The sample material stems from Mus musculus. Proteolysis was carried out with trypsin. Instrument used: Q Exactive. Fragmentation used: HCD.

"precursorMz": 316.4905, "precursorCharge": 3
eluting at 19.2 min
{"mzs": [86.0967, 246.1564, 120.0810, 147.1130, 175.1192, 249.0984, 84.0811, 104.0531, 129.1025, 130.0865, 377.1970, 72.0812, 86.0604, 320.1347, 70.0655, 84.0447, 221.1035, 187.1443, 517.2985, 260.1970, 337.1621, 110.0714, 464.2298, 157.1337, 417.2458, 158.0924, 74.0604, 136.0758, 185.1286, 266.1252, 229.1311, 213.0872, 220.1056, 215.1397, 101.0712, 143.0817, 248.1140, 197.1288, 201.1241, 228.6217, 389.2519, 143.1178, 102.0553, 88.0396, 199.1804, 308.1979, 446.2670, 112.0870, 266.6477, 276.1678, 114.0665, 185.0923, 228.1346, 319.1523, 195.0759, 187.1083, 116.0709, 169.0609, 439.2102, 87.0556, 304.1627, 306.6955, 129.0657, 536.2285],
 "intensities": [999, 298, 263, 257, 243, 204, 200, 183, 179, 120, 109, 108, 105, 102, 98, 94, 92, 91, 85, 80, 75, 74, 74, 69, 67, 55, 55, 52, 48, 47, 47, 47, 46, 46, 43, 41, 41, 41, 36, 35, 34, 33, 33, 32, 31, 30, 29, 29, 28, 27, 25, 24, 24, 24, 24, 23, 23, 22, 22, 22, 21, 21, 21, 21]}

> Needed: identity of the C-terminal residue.
R (arginine).

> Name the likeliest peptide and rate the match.
QHAFSMAR 0.99

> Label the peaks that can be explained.
84.0447 = immonium Q-17; 101.0712 = a1; 104.0531 = immonium M; 110.0714 = immonium H; 112.0870 = immonium R-17; 120.0810 = immonium F; 158.0924 = y1-17; 175.1192 = y1; 229.1311 = y2-17; 246.1564 = y2; 248.1140 = b2-18; 249.0984 = b2-17; 266.1252 = b2; 319.1523 = b3-18; 320.1347 = b3-17; 337.1621 = b3; 377.1970 = y3; 464.2298 = y4

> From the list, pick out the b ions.
b2 and b3.

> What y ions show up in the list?
y1, y2, y3 and y4.